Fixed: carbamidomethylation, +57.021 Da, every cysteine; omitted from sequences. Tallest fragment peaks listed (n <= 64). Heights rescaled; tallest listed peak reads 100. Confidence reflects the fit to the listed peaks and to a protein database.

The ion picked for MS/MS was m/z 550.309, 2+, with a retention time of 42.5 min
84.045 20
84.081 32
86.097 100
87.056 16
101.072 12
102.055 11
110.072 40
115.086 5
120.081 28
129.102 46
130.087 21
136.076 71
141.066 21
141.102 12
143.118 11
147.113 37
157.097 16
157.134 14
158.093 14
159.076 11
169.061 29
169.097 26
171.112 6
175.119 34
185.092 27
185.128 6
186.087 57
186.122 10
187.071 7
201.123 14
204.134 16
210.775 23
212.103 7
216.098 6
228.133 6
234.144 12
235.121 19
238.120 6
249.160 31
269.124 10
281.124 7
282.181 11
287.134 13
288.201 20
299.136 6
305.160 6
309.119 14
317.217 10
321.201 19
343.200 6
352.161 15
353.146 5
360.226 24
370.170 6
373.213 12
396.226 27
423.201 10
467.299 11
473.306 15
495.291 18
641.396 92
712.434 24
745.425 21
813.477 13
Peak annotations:
84.08,immonium K-NH3
86.10,immonium L/I
87.06,immonium N
129.10,y1-H2O
130.09,y1-NH3
147.11,y1
158.09,a2
169.06,b2-NH3
186.09,b2
269.12,b3-H2O
282.18,internal PAI
287.13,b3
321.20,y6 2+
343.20,y3-NH3
360.23,y3
370.17,b4-H2O
396.23,internal PAIN
473.31,y4
495.29,internal PAINV
641.40,y6
712.43,y7
813.48,y8
Candidate sequences:
1. ANTTAPAINVK (secure, 99%)
Formula: C47H82N14O16
Calculated mass: 1098.6033 Da
Bond coverage: 7 of 10

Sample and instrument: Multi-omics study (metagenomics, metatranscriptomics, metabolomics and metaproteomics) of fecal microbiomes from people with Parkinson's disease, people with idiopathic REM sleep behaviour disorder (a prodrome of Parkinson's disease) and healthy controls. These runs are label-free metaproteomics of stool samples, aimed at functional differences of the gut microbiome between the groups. The sample: organism: human gut metagenome; material: feces. Proteins were cut into peptides with trypsin. Spectrometer: Q Exactive HF.